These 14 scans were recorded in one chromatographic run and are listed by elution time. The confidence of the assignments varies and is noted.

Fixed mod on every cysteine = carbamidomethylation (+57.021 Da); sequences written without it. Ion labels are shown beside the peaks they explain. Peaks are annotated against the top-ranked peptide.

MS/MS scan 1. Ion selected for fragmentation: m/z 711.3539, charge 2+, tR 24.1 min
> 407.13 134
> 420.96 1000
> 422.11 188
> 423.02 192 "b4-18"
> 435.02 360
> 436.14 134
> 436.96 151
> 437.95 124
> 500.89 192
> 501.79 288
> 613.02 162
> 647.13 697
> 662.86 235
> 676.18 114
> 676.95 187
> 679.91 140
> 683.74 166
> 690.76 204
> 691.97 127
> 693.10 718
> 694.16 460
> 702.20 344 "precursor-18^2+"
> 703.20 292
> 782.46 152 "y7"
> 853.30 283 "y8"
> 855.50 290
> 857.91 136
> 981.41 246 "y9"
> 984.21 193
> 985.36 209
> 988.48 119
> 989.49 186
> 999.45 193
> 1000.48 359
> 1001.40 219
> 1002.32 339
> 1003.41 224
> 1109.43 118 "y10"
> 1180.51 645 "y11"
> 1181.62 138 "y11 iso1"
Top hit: LQAQQANSEAAYK [0.90]

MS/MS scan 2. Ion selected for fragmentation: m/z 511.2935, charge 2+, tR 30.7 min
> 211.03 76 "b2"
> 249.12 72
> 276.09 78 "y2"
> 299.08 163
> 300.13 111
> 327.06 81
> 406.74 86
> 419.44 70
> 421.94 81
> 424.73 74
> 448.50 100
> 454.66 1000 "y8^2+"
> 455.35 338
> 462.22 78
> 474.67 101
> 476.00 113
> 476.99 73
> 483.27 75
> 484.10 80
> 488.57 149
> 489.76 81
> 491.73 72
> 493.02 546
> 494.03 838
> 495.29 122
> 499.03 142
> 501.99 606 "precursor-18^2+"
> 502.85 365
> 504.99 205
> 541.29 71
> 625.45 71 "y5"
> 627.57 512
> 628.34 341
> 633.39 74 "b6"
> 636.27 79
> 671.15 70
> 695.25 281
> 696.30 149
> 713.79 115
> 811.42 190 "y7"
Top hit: IPDAHVLTR [0.99]

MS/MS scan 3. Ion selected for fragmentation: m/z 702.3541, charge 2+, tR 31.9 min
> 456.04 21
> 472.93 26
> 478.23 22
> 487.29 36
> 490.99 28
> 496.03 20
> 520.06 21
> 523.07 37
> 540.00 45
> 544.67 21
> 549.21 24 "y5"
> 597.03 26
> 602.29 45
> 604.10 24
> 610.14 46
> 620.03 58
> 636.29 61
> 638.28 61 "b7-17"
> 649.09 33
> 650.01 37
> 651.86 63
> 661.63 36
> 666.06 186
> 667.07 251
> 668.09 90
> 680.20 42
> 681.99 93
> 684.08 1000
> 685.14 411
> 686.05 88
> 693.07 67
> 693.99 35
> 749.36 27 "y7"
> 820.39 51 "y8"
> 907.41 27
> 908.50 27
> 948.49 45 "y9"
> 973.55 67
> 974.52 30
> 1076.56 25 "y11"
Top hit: TPEGAQASLVDSTK [0.90]

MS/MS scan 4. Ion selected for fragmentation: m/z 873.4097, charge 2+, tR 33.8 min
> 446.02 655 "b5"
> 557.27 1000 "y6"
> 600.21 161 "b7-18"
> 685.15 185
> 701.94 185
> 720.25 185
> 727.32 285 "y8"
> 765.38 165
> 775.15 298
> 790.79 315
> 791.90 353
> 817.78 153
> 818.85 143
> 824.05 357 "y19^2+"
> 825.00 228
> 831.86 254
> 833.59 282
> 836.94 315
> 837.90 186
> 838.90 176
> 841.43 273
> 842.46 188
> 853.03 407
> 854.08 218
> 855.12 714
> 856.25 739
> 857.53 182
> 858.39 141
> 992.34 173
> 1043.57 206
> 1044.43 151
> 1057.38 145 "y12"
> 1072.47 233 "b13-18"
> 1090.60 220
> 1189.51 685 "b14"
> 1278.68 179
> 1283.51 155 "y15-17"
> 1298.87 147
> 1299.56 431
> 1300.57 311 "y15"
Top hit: VM[Oxidation]GAAGDASDGAAVPANAGK [0.90]

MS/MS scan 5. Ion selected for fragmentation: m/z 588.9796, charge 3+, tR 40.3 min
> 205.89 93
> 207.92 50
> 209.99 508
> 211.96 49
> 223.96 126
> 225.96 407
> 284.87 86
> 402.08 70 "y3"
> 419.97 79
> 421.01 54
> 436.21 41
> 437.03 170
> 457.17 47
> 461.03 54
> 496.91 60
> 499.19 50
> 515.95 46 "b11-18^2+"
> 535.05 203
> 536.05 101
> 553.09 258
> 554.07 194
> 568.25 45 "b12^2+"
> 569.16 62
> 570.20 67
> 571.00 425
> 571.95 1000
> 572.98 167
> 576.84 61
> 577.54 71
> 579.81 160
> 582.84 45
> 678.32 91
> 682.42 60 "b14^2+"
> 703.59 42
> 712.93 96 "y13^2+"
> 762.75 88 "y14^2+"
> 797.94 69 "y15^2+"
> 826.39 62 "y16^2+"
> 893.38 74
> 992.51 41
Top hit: LGAVPHGLSTDSEVVQR [0.90]

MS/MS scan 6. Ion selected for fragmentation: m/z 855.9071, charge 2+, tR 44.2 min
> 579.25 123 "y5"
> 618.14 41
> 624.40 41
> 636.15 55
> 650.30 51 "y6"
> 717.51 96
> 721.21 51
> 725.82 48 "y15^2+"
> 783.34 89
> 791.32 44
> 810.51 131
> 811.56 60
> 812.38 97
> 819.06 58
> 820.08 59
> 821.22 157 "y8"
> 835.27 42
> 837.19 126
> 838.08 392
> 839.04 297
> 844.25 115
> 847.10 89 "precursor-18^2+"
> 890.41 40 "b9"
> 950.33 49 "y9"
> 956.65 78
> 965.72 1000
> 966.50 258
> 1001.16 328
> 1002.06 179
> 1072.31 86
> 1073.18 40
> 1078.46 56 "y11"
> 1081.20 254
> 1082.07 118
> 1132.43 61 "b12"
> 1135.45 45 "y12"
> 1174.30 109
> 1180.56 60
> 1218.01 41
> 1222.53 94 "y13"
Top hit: FLVESGGAEGNAGPSYR [0.90]

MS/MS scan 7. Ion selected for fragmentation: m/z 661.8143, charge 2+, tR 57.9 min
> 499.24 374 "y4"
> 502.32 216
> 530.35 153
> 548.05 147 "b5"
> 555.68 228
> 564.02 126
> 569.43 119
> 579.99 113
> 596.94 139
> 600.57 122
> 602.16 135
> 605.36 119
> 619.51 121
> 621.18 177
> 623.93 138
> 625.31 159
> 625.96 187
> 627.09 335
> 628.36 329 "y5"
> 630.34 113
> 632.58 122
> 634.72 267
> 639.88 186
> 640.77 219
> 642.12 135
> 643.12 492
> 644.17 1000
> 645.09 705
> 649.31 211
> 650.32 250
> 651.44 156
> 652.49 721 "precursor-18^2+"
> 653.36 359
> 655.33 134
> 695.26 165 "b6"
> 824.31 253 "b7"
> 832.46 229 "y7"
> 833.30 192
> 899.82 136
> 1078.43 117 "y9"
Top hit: MLDMGFEPQVR [0.70]

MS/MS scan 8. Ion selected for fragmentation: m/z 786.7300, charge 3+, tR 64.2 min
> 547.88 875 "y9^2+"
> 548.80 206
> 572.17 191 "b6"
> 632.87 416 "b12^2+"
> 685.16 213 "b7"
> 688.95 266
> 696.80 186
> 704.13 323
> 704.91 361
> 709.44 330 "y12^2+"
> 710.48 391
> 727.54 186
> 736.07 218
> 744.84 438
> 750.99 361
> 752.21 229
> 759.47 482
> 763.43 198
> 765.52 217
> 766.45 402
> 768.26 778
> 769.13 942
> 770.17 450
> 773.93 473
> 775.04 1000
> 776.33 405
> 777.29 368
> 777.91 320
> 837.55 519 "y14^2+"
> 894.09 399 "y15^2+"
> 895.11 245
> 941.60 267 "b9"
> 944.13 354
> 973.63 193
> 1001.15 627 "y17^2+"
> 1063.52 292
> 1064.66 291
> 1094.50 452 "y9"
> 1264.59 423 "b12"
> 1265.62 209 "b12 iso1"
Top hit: DGNADVIQKPLLPQFESAEMR [0.90]

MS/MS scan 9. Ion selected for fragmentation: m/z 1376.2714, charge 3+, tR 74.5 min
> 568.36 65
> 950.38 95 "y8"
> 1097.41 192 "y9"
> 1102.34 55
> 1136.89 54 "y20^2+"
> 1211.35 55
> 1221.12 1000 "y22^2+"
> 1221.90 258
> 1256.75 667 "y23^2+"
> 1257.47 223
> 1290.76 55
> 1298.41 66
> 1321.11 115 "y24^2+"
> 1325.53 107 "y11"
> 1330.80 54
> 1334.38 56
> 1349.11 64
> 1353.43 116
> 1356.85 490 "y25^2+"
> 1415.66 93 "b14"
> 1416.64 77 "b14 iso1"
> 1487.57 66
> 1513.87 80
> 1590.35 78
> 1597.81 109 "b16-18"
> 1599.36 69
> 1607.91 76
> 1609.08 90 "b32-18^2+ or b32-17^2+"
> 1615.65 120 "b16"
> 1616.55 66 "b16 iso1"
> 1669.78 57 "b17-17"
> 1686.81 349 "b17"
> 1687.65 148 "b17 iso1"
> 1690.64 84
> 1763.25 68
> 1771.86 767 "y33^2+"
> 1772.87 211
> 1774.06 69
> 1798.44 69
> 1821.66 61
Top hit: VLSSVVPETSTTDVAEAPAADDDDDSDVDLFGEETEEEK [0.90]

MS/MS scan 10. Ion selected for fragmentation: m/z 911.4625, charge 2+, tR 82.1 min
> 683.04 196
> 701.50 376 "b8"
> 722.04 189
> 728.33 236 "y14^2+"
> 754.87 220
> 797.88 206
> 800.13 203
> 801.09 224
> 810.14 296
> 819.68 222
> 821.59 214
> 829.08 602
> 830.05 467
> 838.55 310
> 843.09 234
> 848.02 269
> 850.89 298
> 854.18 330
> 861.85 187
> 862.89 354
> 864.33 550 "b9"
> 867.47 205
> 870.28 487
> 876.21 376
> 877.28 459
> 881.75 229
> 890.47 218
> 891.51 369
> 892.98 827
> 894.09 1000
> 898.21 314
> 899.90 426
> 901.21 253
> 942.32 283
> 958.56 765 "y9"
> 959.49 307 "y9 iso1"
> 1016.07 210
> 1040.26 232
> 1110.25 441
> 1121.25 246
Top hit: [Gln->pyro-Glu]-QVGVGGYGYPAM[Oxidation]VALNVK [0.60]

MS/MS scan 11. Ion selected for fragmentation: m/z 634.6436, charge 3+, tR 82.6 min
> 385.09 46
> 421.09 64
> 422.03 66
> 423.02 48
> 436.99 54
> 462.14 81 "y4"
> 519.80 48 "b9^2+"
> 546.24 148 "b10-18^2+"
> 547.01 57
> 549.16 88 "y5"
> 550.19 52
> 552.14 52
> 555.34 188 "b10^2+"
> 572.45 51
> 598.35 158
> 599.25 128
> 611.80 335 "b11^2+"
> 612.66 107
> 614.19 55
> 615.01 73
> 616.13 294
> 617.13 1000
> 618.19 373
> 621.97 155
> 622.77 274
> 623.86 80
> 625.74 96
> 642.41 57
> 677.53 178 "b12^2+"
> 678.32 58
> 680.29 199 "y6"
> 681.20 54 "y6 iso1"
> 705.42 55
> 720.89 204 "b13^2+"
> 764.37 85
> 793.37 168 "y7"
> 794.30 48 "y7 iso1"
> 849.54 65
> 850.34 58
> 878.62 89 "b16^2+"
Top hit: DELHDVLESALMSSDLK [0.90]

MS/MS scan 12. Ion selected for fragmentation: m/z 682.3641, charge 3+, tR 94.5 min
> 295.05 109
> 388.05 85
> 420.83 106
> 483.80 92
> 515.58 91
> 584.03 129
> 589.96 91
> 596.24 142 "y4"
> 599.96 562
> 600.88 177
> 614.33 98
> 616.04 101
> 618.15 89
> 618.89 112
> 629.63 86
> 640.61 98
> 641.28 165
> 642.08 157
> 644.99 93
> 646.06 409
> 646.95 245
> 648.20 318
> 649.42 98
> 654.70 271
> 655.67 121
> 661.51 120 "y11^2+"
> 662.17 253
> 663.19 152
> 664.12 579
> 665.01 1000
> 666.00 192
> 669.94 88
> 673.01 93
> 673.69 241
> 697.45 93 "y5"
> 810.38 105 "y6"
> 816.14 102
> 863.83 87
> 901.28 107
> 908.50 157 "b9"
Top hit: LIVADPDAILDVLTYEER [0.90]

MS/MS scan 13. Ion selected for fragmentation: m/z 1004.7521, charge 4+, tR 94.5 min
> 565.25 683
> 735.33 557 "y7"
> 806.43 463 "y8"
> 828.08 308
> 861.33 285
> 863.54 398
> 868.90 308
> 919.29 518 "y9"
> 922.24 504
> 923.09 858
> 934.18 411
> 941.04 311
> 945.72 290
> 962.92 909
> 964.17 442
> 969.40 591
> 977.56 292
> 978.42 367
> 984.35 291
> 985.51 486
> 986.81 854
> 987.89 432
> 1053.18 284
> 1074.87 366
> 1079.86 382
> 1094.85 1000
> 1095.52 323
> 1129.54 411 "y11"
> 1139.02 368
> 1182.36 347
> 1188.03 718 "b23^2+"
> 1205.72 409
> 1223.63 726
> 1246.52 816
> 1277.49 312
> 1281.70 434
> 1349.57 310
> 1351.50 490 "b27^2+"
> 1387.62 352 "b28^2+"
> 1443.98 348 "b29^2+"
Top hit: AELAEASSNPEAFLLDALHSSGYSGALANPLIASEASVSR [0.60]

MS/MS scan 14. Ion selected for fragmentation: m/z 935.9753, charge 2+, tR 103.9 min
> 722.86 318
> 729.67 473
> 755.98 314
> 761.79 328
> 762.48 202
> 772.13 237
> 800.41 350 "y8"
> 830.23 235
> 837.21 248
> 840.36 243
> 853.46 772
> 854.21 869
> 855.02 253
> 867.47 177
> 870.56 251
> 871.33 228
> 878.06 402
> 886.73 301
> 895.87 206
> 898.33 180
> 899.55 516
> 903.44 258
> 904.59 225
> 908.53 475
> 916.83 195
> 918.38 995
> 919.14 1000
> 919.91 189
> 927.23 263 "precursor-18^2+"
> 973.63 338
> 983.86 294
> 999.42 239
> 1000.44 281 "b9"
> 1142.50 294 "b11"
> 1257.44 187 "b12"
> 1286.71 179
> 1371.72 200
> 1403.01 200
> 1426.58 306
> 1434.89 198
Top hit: DLLDILMDAAADPAAEVK [0.90]

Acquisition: The enzyme used for digestion was trypsin. The method of fragmentation was CID. Expect fragment mass errors of up to 0.5 m/z.